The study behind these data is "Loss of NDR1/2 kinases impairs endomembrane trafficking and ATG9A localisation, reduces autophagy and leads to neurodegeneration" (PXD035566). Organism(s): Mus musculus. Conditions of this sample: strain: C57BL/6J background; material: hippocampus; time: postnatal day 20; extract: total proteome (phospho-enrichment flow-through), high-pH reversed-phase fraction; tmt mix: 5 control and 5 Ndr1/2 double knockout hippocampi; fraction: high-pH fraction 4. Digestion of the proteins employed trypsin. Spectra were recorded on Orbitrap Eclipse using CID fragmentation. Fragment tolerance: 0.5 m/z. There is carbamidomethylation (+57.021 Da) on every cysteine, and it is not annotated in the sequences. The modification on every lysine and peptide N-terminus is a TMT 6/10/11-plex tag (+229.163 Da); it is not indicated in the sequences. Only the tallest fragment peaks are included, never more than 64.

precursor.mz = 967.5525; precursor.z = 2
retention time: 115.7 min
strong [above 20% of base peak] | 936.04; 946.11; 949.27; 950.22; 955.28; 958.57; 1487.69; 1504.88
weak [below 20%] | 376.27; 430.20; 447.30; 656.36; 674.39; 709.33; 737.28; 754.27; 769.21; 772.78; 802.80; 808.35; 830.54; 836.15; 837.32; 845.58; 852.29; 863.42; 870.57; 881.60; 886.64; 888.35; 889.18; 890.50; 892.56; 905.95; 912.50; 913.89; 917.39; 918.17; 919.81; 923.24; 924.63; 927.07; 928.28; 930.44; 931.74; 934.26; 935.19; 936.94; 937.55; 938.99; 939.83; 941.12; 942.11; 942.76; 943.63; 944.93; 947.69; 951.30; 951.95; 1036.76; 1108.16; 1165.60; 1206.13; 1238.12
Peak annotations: 376.27 (y(1) +K), 447.30 (y(2) +A), 709.33 (y(4) +FD), 808.35 (y(5) +V), 1165.60 (y(8) +TQQ), 1504.88 (y(11) +PEL), 802.80 (y(12)²⁺ +V), 430.20 (b(2) +TV), 656.36 (b(4) +PE), 870.57 (b(6) +LT), 1487.69 (b(11)), 958.57 (p-H2O²⁺)
Best match: TVPELTQQVFDAK
Probability: 99%
Modified residues: only the fixed ones
Theoretical neutral mass: 1933.0926 Da
Matched intensity: 26%
Backbone bonds with an ion: 9 of 12
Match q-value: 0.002
Protein's organism: Mus musculus
Measured neutral mass: 1933.090 Da
Termini: one end was not made by the enzyme
Order taken from the database: P3-E4, F10-D11